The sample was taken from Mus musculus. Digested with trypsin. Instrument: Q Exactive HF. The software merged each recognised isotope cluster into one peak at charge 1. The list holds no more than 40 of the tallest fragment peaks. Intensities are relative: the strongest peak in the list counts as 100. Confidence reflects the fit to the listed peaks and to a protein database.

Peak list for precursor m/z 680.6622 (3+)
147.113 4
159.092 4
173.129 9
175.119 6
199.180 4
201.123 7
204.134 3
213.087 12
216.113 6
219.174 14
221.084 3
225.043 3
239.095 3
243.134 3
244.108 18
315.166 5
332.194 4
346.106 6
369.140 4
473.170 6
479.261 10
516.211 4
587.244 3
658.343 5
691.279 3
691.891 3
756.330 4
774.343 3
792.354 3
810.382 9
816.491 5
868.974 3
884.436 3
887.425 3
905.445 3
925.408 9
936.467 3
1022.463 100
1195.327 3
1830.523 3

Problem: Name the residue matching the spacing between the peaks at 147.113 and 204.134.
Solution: The residue mass of glycine (G) is 57.021, which matches the gap of 57.021.

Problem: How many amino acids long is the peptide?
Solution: Residues: 18.

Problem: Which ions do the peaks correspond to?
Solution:
y(1): 147.11
y(2): 204.13
y(3): 332.19
y(4): 479.26
y(7): 810.38
y(8): 925.41
y(9): 1022.46
b(7): 792.35
b(8): 905.45
y(3)-NH3: 315.17
b(3)-NH3: 369.14
b(4)-NH3: 516.21
b(5)-NH3: 587.24
b(7)-H2O: 774.34
b(8)-H2O: 887.43
internal PD: 213.09
internal PDME: 473.17
internal PDMEAF: 691.28

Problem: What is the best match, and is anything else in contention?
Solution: QQEFASTLLPDMEAFQGK
Estimated probability: 99%

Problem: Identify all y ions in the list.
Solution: y1, y2, y3, y4, y7, y8 and y9.

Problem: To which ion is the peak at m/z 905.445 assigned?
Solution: m/z 905.445: b(8), the first 8 residues (QQEFASTL), charge 1+.

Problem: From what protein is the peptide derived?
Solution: DnaJ homolog subfamily C member 16 (Dnajc16, Q80TN4), residues 425 to 442.